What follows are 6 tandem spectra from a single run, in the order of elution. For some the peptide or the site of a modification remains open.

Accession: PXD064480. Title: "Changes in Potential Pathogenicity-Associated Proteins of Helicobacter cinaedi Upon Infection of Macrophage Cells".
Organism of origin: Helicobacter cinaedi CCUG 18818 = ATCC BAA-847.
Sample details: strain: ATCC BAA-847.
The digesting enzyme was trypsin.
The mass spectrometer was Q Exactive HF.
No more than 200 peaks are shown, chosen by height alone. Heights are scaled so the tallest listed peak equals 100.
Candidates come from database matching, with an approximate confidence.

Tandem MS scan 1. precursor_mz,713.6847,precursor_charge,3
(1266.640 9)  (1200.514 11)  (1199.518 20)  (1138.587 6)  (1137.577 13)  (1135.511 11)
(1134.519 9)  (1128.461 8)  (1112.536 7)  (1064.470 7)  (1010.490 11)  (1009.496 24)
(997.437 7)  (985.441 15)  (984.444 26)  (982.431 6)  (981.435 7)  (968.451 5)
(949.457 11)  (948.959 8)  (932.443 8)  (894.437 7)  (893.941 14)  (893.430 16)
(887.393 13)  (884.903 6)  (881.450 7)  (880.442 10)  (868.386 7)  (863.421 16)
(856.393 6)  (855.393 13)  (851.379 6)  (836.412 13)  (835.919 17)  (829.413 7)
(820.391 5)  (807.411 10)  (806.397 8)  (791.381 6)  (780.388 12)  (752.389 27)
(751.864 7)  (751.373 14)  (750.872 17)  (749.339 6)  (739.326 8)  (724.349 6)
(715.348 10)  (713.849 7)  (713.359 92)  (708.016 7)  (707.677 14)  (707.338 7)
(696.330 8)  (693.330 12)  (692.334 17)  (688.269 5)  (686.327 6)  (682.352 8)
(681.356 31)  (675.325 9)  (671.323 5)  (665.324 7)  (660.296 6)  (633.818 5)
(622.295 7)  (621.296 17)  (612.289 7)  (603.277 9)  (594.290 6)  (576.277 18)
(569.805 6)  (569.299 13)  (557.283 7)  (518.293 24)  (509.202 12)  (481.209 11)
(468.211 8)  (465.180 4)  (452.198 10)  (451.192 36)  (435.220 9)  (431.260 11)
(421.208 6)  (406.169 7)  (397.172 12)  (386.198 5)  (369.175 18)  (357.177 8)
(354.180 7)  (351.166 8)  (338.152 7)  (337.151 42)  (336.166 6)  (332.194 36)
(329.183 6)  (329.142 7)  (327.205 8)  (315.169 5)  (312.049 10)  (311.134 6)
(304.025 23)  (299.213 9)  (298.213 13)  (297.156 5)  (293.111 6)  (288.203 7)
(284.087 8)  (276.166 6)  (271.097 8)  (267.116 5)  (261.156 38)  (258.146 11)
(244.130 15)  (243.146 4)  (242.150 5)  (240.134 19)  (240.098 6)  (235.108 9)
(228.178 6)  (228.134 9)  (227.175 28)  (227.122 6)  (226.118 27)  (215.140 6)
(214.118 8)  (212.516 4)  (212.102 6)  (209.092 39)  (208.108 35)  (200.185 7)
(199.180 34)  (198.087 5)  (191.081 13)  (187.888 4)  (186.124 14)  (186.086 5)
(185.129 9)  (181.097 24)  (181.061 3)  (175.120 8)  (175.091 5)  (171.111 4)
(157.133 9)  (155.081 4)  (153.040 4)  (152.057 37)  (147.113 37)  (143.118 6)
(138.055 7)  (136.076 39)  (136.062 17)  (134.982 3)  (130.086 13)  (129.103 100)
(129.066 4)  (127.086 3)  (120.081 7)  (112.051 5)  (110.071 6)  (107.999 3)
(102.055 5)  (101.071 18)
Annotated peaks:
* 147.113 = y(1) +K
* 261.156 = y(2) +N
* 332.194 = y(3) +A
* 431.260 = y(4) +V
* 518.293 = y(5) +S
* 681.356 = y(6) +Y
* 752.389 = y(7) +A
* 880.442 = y(8) +Q
* 1009.496 = y(9) +E
* 1137.577 = y(10) +K
* 569.299 = y(10)²⁺
* 1266.640 = y(11) +E
* 633.818 = y(11)²⁺
* 715.348 = y(12)²⁺ +Y
* 750.872 = y(13)²⁺ +A
* 807.411 = y(14)²⁺ +I
* 835.919 = y(15)²⁺ +G
* 893.430 = y(16)²⁺ +N[+0.9840]
* 226.118 = b(2) +QP
* 354.180 = b(3) +Q
* 129.103 = y(1)-H2O
* 130.086 = y(1)-NH3
* 243.146 = y(2)-H2O
* 244.130 = y(2)-NH3
* 315.169 = y(3)-NH3
* 863.421 = y(8)-NH3
* 948.959 = y(17)-NH3²⁺
* 208.108 = b(2)-H2O
* 209.092 = b(2)-NH3
* 336.166 = b(3)-H2O
* 337.151 = b(3)-NH3
* 451.192 = b(4)-H2O
* 509.202 = b(5)-NH3
* 621.296 = b(6)-H2O
* 692.334 = b(7)-H2O
* 855.393 = b(8)-H2O
* 984.444 = b(9)-H2O
* 1112.536 = b(10)-H2O
* 101.071 = a(1)
* 707.677 = prec-H2O³⁺
* 143.118 = int(GI-CO)
* 157.133 = int(IA-CO)
* 171.111 = int(GI)
* 185.129 = int(IA)
* 186.086 = int(AN)
* 235.108 = int(AY)
* 240.134 = int(EK-H2O)
* 242.150 = int(GIA)
* 258.146 = int(EK)
* 293.111 = int(YE)
* 311.134 = int(EQA-H2O)
* 329.142 = int(EQA)
* 357.177 = int(N[+0.9840]GIA)
* 421.208 = int(YEK)
* 102.055 = imm(E)
* 136.076 = imm(Y)
* 227.122 = b(2) isotope
* 338.152 = b(3)-NH3 isotope
* 452.198 = b(4)-H2O isotope
* 569.805 = y(10)²⁺ isotope
* 622.295 = b(6)-H2O isotope
* 708.016 = prec-H2O³⁺ isotope
* 751.373 = y(13)²⁺ isotope
* 856.393 = b(8)-H2O isotope
* 881.450 = y(8) isotope
* 949.457 = y(17)-NH3²⁺ isotope
* 985.441 = b(9)-H2O isotope
* 1138.587 = y(10) isotope
Ranking:
#1 QPQN[+0.9840]GIAYEKEQAYSVANK: probable, 90%
Molecular formula: C93H143N25O33
Monoisotopic mass: 2138.0280 Da
Precursor neutral mass: 2138.032 Da

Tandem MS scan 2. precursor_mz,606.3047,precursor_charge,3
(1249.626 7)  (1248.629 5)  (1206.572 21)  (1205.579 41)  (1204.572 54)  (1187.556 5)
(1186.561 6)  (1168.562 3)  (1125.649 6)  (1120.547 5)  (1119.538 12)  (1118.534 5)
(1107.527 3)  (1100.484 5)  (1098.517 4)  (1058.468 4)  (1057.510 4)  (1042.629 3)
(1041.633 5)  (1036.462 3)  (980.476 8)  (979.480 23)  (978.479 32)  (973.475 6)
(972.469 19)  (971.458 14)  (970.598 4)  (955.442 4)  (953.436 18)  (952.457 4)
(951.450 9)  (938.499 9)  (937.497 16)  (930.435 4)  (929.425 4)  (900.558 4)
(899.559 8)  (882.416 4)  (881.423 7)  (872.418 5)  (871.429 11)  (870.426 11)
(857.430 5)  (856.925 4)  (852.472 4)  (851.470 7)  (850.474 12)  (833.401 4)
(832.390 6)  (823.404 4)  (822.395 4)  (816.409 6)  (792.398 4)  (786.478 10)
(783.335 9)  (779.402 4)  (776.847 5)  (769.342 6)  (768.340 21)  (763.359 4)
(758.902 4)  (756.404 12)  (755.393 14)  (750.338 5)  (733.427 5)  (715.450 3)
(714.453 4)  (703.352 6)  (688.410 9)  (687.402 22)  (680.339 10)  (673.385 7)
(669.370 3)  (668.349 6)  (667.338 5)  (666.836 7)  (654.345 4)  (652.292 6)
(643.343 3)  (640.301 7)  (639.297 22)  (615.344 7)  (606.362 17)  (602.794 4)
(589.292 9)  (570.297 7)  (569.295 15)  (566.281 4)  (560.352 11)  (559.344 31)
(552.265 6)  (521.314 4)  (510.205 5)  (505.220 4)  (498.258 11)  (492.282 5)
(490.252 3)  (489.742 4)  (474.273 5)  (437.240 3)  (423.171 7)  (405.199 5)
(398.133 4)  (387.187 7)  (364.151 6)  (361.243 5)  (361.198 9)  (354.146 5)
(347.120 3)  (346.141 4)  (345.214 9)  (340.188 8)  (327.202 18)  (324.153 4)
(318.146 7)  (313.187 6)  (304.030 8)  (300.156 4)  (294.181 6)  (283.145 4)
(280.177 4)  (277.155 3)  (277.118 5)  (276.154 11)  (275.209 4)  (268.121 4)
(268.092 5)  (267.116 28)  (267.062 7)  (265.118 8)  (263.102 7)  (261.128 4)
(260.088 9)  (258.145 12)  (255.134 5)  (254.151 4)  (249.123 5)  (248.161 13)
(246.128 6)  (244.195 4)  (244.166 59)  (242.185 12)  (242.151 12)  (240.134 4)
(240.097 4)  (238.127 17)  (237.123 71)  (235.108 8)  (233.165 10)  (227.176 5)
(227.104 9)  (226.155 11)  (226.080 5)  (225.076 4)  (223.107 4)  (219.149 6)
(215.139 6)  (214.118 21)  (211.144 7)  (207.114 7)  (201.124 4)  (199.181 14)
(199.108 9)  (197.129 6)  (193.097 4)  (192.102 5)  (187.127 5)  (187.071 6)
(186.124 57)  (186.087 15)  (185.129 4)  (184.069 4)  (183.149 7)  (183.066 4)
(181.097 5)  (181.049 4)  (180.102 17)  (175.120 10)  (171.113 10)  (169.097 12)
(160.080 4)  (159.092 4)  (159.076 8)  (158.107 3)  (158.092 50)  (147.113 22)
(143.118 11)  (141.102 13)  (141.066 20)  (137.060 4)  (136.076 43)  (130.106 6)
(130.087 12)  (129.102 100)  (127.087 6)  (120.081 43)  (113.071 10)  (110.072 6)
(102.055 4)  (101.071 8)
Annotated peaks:
* 147.113 = y(1) +K
* 276.154 = y(2) +E
* 405.199 = y(3) +E
* 552.265 = y(4) +F
* 639.297 = y(5) +S
* 768.340 = y(6) +E
* 881.423 = y(7) +L
* 978.479 = y(8) +P
* 489.742 = y(8)²⁺
* 1107.527 = y(9) +E
* 1204.572 = y(10) +P
* 602.794 = y(10)²⁺
* 666.836 = y(11)²⁺ +K
* 758.902 = y(13)²⁺ +AL
* 816.409 = y(14)²⁺ +N[+0.9840]
* 186.087 = b(2) +NA
* 129.102 = y(1)-H2O
* 130.087 = y(1)-NH3
* 258.145 = y(2)-H2O
* 387.187 = y(3)-H2O
* 1186.561 = y(10)-H2O
* 822.395 = b(8)-NH3
* 158.092 = a(2)
* 300.156 = int(N[+0.9840]AL)
* 324.153 = int(PEP)
* 340.188 = int(EPL)
* 346.141 = int(ESF-H2O)
* 364.151 = int(ESF)
* 437.240 = int(PEPL)
* 566.281 = int(PEPLE)
* 102.055 = imm(E)
* 120.081 = imm(F)
* 130.106 = y(1)-H2O isotope
* 277.155 = y(2) isotope
* 640.301 = y(5) isotope
* 667.338 = y(11)²⁺ isotope
* 769.342 = y(6) isotope
* 823.404 = b(8)-NH3 isotope
* 979.480 = y(8) isotope
* 980.476 = y(8) 2nd isotope
* 1187.556 = y(10)-H2O isotope
* 1205.579 = y(10) isotope
* 1206.572 = y(10) 2nd isotope
Ranking:
#1 NAN[+0.9840]ALKPEPLESFEEK: probable, 85%
Molecular formula: C80H125N19O29
Monoisotopic mass: 1815.8891 Da
Precursor neutral mass: 1815.892 Da

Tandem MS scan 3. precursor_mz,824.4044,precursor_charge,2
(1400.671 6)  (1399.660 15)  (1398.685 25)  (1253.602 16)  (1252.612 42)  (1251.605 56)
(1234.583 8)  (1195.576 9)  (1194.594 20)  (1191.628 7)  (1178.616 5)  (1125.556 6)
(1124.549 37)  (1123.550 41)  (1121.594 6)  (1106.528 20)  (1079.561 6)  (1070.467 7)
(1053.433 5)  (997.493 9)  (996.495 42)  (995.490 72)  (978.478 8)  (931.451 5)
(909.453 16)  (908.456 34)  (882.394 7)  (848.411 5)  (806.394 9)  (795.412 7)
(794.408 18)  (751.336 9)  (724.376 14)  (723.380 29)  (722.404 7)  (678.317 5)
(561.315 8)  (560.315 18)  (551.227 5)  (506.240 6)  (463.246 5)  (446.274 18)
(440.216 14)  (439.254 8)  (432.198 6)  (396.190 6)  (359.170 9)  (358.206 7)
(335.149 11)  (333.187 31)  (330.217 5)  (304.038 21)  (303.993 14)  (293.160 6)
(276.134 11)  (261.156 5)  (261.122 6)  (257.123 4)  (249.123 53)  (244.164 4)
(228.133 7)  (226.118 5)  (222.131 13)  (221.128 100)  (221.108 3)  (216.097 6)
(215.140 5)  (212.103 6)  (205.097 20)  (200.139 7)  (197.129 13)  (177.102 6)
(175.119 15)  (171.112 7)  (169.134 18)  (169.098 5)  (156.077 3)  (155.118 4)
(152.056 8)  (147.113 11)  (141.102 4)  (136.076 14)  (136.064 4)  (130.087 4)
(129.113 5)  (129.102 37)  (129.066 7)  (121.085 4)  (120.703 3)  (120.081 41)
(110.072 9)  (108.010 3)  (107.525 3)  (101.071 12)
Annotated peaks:
* 175.119 = y(1) +R
* 333.187 = y(3) +GT
* 446.274 = y(4) +I
* 560.315 = y(5) +N
* 723.380 = y(6) +Y
* 794.408 = y(7) +A
* 908.456 = y(8) +N
* 995.490 = y(9) +S
* 1123.550 = y(10) +Q
* 1194.594 = y(11) +A
* 1251.605 = y(12) +G
* 1398.685 = y(13) +F
* 249.123 = b(2) +TF
* 396.190 = b(3) +F
* 978.478 = y(9)-NH3
* 1106.528 = y(10)-NH3
* 1234.583 = y(12)-NH3
* 506.240 = b(5)-H2O
* 1070.467 = b(10)-NH3
* 221.128 = a(2)
* 129.066 = int(GA)
* 171.112 = int(IG)
* 177.102 = int(FG-CO)
* 200.139 = int(NI-CO)
* 205.097 = int(FG)
* 216.097 = int(QS)
* 228.133 = int(NI)
* 257.123 = int(GAQ)
* 276.134 = int(FGA)
* 101.071 = imm(Q)
* 120.081 = imm(F)
* 129.113 = imm(R)
* 136.076 = imm(Y)
* 121.085 = imm(F) isotope
* 222.131 = a(2) isotope
* 561.315 = y(5) isotope
* 795.412 = y(7) isotope
* 909.453 = y(8) isotope
* 996.495 = y(9) isotope
* 997.493 = y(9) 2nd isotope
* 1124.549 = y(10) isotope
* 1125.556 = y(10) 2nd isotope
* 1252.612 = y(12) isotope
Ranking:
#1 TFFGAQSNAYNIGTR at M+1: secure, 99%
Molecular formula: C73H107N21O23
Monoisotopic mass: 1645.7849 Da
Precursor neutral mass: 1646.794 Da (M+1 peak)

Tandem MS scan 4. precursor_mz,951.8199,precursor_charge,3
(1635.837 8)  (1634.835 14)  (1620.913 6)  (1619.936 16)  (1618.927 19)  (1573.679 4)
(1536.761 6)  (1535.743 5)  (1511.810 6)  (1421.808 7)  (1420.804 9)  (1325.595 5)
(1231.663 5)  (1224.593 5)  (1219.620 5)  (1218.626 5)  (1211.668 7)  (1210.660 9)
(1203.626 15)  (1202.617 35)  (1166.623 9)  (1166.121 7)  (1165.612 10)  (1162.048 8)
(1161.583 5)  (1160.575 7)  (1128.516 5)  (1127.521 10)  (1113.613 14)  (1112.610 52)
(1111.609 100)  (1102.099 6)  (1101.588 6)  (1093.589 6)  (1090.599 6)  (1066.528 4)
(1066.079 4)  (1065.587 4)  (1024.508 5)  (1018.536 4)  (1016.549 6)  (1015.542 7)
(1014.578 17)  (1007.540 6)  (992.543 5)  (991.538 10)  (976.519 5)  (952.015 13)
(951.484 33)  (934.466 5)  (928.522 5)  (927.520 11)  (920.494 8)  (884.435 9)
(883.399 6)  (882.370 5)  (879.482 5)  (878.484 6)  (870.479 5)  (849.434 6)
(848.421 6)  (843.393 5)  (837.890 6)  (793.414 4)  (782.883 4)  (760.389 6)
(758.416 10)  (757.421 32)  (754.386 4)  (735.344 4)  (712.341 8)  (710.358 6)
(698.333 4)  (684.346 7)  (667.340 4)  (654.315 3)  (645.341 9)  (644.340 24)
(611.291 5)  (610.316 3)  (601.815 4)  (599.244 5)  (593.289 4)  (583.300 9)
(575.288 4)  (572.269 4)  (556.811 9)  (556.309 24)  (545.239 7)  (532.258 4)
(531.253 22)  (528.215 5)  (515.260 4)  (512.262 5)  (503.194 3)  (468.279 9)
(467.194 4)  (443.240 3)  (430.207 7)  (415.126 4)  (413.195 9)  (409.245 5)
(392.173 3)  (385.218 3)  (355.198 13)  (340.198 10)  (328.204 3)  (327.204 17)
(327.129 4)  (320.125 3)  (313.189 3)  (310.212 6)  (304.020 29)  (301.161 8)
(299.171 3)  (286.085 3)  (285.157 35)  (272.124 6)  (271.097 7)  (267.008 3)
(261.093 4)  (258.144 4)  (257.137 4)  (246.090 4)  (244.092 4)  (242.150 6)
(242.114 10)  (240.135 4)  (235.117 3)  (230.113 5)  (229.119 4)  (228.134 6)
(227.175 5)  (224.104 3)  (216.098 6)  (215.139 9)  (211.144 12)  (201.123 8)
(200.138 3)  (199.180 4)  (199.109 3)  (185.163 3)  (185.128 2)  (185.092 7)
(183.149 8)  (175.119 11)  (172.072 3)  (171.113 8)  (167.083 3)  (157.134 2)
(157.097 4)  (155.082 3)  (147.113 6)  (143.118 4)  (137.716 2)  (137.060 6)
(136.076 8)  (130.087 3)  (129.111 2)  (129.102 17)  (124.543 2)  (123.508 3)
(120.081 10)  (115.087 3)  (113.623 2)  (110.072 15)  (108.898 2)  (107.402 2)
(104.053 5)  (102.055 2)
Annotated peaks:
* 175.119 = y(1) +R
* 392.173 = y(3) +GC[+57.0215]
* 735.344 = y(6) +LTE
* 848.421 = y(7) +L
* 1018.536 = y(9) +GI
* 1202.617 = y(11) +PS
* 601.815 = y(11)²⁺
* 1511.810 = y(14) +PLV
* 171.113 = b(2) +LG
* 285.157 = b(3) +N
* 572.269 = b(10)²⁺
* 667.340 = b(7)-CH4SO
* 143.118 = a(2)
* 951.484 = prec³⁺
* 102.055 = imm(E)
* 104.053 = imm(M)
* 110.072 = imm(H)
* 120.081 = imm(F)
* 1203.626 = y(11) isotope
Ranking:
#1 LGNM[+15.9949]EAVQFHPTPLVPSGILLTEGC[+57.0215]R at M+1: uncertain, 50%
#2 LGNMEAVQFHP[+15.9949]TPLVPSGILLTEGC[+57.0215]R at M+1: outside chance, 10%
#3 LGNMEAVQFH[+15.9949]PTPLVPSGILLTEGC[+57.0215]R at M+1: outside chance, 5%
Localization is not certain.
Precursor neutral mass: 2852.438 Da (M+1 peak)

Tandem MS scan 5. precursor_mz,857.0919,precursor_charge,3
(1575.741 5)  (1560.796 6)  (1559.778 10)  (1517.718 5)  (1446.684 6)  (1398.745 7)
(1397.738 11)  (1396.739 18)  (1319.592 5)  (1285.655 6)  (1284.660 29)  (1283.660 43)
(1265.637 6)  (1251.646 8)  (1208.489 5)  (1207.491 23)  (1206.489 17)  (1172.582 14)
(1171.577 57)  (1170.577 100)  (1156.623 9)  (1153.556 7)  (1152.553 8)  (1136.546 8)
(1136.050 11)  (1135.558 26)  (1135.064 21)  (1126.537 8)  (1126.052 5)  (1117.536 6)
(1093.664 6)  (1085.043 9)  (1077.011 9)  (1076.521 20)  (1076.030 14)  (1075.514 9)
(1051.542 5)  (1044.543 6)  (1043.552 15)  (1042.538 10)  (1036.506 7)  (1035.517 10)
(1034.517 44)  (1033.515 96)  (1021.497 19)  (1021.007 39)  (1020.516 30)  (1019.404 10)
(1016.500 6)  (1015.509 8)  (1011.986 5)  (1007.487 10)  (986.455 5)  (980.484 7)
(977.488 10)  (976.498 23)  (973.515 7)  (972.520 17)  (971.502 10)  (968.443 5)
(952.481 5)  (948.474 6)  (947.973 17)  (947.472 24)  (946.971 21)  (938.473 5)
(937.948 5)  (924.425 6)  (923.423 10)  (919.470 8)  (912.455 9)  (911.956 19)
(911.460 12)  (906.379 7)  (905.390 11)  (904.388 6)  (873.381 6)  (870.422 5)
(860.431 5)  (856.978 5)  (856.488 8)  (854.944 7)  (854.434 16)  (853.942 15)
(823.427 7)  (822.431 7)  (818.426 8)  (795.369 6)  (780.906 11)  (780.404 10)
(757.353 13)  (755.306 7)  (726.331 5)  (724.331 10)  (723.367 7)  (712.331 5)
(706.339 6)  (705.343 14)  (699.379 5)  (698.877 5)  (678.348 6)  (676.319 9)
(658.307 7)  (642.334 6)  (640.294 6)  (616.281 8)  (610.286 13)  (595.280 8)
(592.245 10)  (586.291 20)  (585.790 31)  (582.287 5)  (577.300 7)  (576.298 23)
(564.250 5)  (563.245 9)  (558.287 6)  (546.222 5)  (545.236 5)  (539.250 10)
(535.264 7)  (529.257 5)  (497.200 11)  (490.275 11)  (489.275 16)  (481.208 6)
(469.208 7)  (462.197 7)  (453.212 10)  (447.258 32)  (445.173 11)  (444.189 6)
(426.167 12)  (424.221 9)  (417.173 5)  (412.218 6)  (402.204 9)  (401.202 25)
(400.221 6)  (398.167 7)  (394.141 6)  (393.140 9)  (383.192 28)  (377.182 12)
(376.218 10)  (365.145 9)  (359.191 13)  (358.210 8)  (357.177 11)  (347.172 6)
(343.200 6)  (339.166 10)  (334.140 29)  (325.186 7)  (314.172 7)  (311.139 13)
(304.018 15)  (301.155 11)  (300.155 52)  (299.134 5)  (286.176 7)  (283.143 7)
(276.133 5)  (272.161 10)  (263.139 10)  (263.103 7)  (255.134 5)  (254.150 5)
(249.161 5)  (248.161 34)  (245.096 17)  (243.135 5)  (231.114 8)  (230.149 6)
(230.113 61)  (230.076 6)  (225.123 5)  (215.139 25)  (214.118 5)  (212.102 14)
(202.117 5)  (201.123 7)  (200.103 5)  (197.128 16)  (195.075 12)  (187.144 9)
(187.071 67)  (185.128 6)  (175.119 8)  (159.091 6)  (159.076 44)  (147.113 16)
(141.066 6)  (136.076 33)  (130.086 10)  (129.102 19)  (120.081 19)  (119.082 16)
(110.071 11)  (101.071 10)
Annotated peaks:
* 147.113 = y(1) +K
* 248.161 = y(2) +T
* 376.218 = y(3) +Q
* 447.258 = y(4) +A
* 576.298 = y(5) +E
* 705.343 = y(6) +E
* 818.426 = y(7) +L
* 919.470 = y(8) +T
* 976.498 = y(9) +G
* 1033.515 = y(10) +G
* 1170.577 = y(11) +H
* 585.790 = y(11)²⁺
* 1283.660 = y(12) +L
* 642.334 = y(12)²⁺
* 1396.739 = y(13) +L
* 698.877 = y(13)²⁺
* 780.404 = y(14)²⁺ +Y
* 853.942 = y(15)²⁺ +F
* 911.460 = y(16)²⁺ +D
* 946.971 = y(17)²⁺ +A
* 1020.516 = y(18)²⁺ +F
* 1135.064 = y(20)²⁺ +TQ
* 187.071 = b(2) +N[+0.9840]A
* 300.155 = b(3) +I
* 401.202 = b(4) +T
* 529.257 = b(5) +Q
* 676.319 = b(6) +F
* 129.102 = y(1)-H2O
* 130.086 = y(1)-NH3
* 230.149 = y(2)-H2O
* 358.210 = y(3)-H2O
* 359.191 = y(3)-NH3
* 558.287 = y(5)-H2O
* 1015.509 = y(10)-H2O
* 1016.500 = y(10)-NH3
* 1152.553 = y(11)-H2O
* 1265.637 = y(12)-H2O
* 938.473 = y(17)-NH3²⁺
* 1011.986 = y(18)-NH3²⁺
* 1075.514 = y(19)-H2O²⁺
* 1076.030 = y(19)-NH3²⁺
* 1126.052 = y(20)-H2O²⁺
* 1126.537 = y(20)-NH3²⁺
* 383.192 = b(4)-H2O
* 658.307 = b(6)-H2O
* 1517.718 = b(13)-H2O
* 1575.741 = b(14)-NH3
* 159.076 = a(2)
* 272.161 = a(3)
* 185.128 = int(AI)
* 187.144 = int(IT-CO)
* 197.128 = int(IT-H2O)
* 200.103 = int(AQ)
* 202.117 = int(TQ-CO)
* 212.102 = int(TQ-H2O)
* 215.139 = int(IT)
* 225.123 = int(LE-H2O)
* 230.113 = int(TQ)
* 243.135 = int(LE)
* 263.103 = int(DF)
* 276.133 = int(QF)
* 283.143 = int(FY-CO)
* 286.176 = int(AIT)
* 311.139 = int(FY)
* 325.186 = int(ITQ-H2O)
* 334.140 = int(FAD)
* 343.200 = int(ITQ)
* 347.172 = int(QFA)
* 377.182 = int(TQF)
* 424.221 = int(FYL)
* 426.167 = int(DFY)
* 462.197 = int(QFAD)
* 481.208 = int(FADF)
* 497.200 = int(ADFY)
* 539.250 = int(DFYL)
* 101.071 = imm(Q)
* 110.071 = imm(H)
* 120.081 = imm(F)
* 136.076 = imm(Y)
* 231.114 = int(TQ) isotope
* 402.204 = b(4) isotope
* 577.300 = y(5) isotope
* 586.291 = y(11)²⁺ isotope
* 699.379 = y(13)²⁺ isotope
* 780.906 = y(14)²⁺ isotope
* 911.956 = y(16)²⁺ isotope
* 912.455 = y(16)²⁺ 2nd isotope
* 947.472 = y(17)²⁺ isotope
* 947.973 = y(17)²⁺ 2nd isotope
* 948.474 = y(17)²⁺ 3rd isotope
* 1034.517 = y(10) isotope
* 1035.517 = y(10) 2nd isotope
* 1135.558 = y(20)²⁺ isotope
* 1136.050 = y(20)²⁺ 2nd isotope
* 1136.546 = y(20)²⁺ 3rd isotope
* 1153.556 = y(11)-H2O isotope
* 1171.577 = y(11) isotope
* 1172.582 = y(11) 2nd isotope
* 1284.660 = y(12) isotope
* 1285.655 = y(12) 2nd isotope
* 1397.738 = y(13) isotope
* 1398.745 = y(13) 2nd isotope
Ranking:
#1 N[+0.9840]AITQFADFYLLHGGTLEEAQTK at M+1: probable, 90%
Molecular formula: C116H174N28O38
Monoisotopic mass: 2567.2544 Da
Precursor neutral mass: 2568.254 Da (M+1 peak)

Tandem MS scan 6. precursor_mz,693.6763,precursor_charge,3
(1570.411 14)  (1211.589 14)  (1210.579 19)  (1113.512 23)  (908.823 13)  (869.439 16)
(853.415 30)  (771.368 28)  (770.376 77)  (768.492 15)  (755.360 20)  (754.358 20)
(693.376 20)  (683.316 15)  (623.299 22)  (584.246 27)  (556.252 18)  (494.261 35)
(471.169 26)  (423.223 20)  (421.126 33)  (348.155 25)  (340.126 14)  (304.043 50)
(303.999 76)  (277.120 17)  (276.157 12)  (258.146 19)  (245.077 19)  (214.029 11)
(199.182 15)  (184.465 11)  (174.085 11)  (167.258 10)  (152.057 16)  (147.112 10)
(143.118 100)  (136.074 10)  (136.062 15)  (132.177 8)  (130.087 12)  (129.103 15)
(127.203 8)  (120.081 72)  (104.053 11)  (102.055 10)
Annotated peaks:
* 147.112 = y(1) +K
* 276.157 = y(2) +E
* 423.223 = y(3) +F
* 494.261 = y(4) +A
* 623.299 = y(5) +E
* 770.376 = y(6) +F
* 869.439 = y(7) +V
* 1113.512 = y(9) +N[+0.9840]E
* 754.358 = b(7)
* 853.415 = b(8) +V
* 1210.579 = b(11) +IN[+0.9840]E
* 129.103 = y(1)-H2O
* 130.087 = y(1)-NH3
* 258.146 = y(2)-H2O
* 143.118 = a(2)
* 245.077 = int(N[+0.9840]E)
* 277.120 = int(FE)
* 340.126 = int(DSH)
* 348.155 = int(FEA)
* 471.169 = int(MDSH)
* 102.055 = imm(E)
* 104.053 = imm(M)
* 120.081 = imm(F)
* 755.360 = b(7) isotope
* 1211.589 = b(11) isotope
Ranking:
#1 GIMDSHIVIN[+0.9840]EVFEAFEK: probable, 90%
Molecular formula: C94H143N21O30S
Monoisotopic mass: 2078.0030 Da
Precursor neutral mass: 2078.007 Da